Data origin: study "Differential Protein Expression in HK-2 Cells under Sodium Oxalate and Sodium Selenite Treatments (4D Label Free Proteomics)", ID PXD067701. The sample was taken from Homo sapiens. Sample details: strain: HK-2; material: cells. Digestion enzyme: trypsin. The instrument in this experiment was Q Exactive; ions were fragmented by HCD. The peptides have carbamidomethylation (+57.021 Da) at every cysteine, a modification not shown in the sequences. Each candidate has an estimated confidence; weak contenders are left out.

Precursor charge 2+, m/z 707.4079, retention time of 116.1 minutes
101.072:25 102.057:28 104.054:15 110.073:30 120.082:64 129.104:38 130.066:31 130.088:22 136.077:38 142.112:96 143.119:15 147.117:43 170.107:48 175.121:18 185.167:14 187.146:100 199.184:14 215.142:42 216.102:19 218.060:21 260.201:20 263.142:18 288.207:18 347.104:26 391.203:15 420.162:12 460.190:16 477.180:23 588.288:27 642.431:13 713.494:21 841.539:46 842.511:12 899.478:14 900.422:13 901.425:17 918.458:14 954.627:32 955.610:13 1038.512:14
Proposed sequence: GCELIQAAGILLR, 99%
Calculated monoisotopic mass: 1412.7810 Da | Matched intensity: 23% | Backbone bonds with an ion: 8 of 12 | Order taken from the database: G1-C2, Q6-A7, A8-G9
Assigned peaks:
y8: 841.539
y9: 954.627
immonium E: 102.057
b3: 347.104
immonium Q: 101.072
b2: 218.060
y2: 288.207
y1: 175.121
b4: 460.190
b9: 900.422
y6: 642.431